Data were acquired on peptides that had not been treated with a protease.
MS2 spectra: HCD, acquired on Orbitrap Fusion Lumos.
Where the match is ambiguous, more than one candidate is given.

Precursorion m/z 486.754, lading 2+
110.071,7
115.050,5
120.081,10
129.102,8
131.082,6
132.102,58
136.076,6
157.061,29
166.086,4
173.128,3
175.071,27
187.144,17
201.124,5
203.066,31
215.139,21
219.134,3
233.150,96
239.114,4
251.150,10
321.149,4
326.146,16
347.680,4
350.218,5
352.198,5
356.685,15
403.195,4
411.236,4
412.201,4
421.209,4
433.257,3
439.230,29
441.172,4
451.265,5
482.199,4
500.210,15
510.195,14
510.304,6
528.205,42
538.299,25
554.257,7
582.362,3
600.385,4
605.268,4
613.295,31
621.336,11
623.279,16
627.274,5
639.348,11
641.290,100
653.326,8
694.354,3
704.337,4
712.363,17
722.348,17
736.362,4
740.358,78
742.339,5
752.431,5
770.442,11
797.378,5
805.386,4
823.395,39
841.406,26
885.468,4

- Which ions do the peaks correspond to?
  641.290 (b6), 233.150 (y2), 740.358 (b7), 132.102 (y1), 528.205 (b5), 823.395 (b8-18), 613.295 (a6), 203.066 (b2), 439.230 (int STHL), 175.071 (a2), 841.406 (b8), 215.139 (y2-18), 712.363 (a7), 722.348 (b7-18), 326.146 (int STH), 623.279 (b6-18), 500.210 (a5), 510.195 (b5-18), 770.442 (y7), 251.150 (int HL), 110.071 (Imm-H), 352.198 (int THL), 201.124 (int VT), 451.265 (int THLV), 752.431 (y7-18), 350.218 (int HLV), 412.201 (b8-18(2+)), 239.114 (int TH), 885.468 (y8), 441.172 (int DSTH), 321.149 (b6(2+)), 421.209 (b8(2+)), 582.362 (y5), 173.128 (int VT-28)

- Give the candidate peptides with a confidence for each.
  - SDSTHLVTL (99%)